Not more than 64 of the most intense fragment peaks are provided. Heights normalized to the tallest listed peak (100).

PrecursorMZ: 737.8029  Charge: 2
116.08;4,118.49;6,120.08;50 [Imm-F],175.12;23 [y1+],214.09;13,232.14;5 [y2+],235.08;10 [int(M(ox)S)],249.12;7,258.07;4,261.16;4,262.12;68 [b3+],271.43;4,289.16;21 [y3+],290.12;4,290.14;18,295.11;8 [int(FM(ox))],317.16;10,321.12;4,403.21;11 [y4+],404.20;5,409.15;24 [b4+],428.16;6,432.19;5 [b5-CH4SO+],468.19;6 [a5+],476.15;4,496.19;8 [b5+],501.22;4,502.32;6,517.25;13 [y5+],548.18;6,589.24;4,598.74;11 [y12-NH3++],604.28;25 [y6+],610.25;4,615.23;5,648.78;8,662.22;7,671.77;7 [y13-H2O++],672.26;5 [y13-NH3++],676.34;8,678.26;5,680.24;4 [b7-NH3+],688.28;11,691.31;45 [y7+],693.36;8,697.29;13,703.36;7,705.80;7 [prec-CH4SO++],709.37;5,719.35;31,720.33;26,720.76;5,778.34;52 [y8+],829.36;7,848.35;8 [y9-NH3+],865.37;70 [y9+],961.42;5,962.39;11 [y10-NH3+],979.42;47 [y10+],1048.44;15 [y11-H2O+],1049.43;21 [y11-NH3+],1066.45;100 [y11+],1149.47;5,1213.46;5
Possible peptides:
  GGFM(ox)SNSSSSNNGGR (confidence 0.99)
Modified residues: oxidation on M4
Molecular formula: C55H87N21O25S
Calculated monoisotopic mass: 1473.5903 Da
Error: +0.7 ppm
Intensity explained: 71%
Cleavages seen: 12 of 14
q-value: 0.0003
Observed mass: 1473.591 Da
Order taken from the database: G1-F3

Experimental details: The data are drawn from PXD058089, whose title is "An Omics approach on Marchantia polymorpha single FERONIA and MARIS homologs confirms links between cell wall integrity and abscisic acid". The biological material was derived from Marchantia polymorpha. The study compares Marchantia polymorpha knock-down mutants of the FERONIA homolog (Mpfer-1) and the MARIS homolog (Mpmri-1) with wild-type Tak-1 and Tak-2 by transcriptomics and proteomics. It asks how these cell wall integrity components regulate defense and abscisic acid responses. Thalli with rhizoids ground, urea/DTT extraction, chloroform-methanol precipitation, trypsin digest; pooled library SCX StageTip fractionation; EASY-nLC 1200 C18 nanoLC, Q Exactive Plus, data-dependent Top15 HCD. Experimental condition: run type: fraction series; material: thallus with rhizoids; pooled conditions: Tak-1, Tak-2, Mpfer-1, Mpmri-1; extract: strong cation exchange fractionation; fraction: SCX fraction 5. Protease: trypsin. For these measurements the instrument was Q Exactive Plus and fragmentation was done by HCD.